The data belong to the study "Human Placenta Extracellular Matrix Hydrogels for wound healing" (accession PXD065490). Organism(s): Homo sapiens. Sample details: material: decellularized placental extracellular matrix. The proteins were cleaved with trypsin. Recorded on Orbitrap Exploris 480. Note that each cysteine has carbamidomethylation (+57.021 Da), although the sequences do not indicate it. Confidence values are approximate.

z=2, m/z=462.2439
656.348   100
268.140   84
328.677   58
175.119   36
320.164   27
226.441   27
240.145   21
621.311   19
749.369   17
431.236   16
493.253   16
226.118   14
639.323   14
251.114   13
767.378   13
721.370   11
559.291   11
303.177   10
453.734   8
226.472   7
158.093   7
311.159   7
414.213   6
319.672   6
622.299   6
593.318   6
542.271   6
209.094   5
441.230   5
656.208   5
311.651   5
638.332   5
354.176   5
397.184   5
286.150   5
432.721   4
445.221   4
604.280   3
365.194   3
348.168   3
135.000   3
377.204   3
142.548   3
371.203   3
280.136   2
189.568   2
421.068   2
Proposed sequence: VQHQQQR [leaning]
Measured neutral mass: 922.473 Da
Fragment assignments: 158.093 y1-NH3, 175.119 y1, 286.150 y2-NH3, 303.177 y2, 311.159 b5^2, 348.168 b3-NH3, 365.194 b3, 414.213 y3-NH3, 431.236 y3, 453.734 p-NH3^2, 493.253 b4, 542.271 y4-NH3, 559.291 y4, 593.318 a5, 604.280 b5-NH3, 621.311 b5, 721.370 a6, 749.369 b6